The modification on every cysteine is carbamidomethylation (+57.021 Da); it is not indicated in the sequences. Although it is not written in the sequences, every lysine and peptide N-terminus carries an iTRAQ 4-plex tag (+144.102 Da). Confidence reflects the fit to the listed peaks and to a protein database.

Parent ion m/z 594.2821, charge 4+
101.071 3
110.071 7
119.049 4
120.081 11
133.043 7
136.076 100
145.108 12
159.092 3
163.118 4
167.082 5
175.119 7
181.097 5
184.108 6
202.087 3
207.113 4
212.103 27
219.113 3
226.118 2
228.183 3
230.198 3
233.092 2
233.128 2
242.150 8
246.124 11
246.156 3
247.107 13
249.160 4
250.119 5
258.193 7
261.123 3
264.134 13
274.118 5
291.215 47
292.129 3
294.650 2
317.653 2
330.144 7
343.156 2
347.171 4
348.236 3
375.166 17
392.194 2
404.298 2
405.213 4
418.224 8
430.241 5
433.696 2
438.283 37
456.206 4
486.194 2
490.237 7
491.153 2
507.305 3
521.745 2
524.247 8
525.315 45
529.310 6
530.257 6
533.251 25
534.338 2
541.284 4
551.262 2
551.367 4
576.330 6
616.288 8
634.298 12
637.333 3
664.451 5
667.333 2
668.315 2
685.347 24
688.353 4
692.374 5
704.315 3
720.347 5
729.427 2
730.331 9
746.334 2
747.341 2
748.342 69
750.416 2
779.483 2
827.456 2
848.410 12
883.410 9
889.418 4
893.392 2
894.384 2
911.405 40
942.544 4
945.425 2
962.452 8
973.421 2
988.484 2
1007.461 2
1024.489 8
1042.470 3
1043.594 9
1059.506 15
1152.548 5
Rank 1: ICDTNYIQYPNYCSFK [99%]
PTMs: only the fixed ones; Elemental formula: C101[13C]6H156N24[15N]2O31S2; Theoretical neutral mass: 2373.1013 Da; Share of listed intensity explained: 74%; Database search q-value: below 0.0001; Organism: Mus musculus; Order not shown by the fragments: none
Assigned peaks: y1 (291.215) | y2 (438.283) | y3 (525.315) | y4 (685.347) | y5 (848.410) | y6 (962.452) | y7 (1059.506) | y7^2 (530.257) | b1 (258.193) | b2 (418.224) | b3 (533.251) | b4 (634.298) | b5 (748.342) | b6 (911.405) | b7 (1024.489) | b8 (1152.548) | y3-18 (507.305) | y4-18 (667.333) | y4-17 (668.315) | y6-17 (945.425) | y7-17 (1042.470) | y7-17^2 (521.745) | b4-18 (616.288) | b5-18 (730.331) | b6-18 (893.392) | b6-17 (894.384) | b7-17 (1007.461) | a1 (230.198) | a5 (720.347) | a6 (883.410) | internal-PN-28 (184.108) | internal-PN (212.103) | internal-YP-28 (233.128) | internal-IQ (242.150) | internal-YP (261.123) | internal-QY-28 (264.134) | internal-QY (292.129) | internal-YPN (375.166) | internal-YIQ (405.213) | internal-CDTN (491.153) | imm. Q (101.071) | imm. F (120.081) | imm. C(cam) (133.043) | imm. Y (136.076) | whole tag (145.108)

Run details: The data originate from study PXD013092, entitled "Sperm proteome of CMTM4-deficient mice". The sample is from Mus musculus. The digestion used trypsin. Source instrument: Q Exactive.